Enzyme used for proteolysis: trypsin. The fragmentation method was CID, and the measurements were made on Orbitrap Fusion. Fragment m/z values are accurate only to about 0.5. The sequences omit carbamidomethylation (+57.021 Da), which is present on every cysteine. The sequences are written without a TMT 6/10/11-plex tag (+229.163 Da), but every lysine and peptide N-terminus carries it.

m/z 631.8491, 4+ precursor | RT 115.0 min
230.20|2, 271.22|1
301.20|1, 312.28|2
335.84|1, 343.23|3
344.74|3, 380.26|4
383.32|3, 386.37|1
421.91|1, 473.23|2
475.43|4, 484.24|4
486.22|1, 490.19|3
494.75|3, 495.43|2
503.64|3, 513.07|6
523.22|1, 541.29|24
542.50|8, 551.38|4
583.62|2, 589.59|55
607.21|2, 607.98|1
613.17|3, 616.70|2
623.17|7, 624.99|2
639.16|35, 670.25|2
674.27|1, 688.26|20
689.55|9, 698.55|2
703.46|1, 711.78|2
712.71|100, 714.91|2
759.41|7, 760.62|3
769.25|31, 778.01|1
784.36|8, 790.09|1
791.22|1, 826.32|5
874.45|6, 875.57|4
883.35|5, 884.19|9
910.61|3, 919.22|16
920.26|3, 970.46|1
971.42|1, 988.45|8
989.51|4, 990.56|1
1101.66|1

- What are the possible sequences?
  KLAAYGDVFINDAFGTAHR (99%)

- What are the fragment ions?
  {"383.32": "y3", "484.24": "y4", "541.29": "y5", "688.26": "y6", "344.74": "y6^2+", "759.41": "y7", "380.26": "y7^2+", "874.45": "y8", "988.45": "y9", "494.75": "y9^2+", "551.38": "y10^2+", "589.59": "b7^2+", "639.16": "b8^2+", "712.71": "b9^2+", "769.25": "b10^2+", "919.22": "b13^2+", "784.36": "b18^3+", "875.57": "y8 13C", "989.51": "y9 13C"}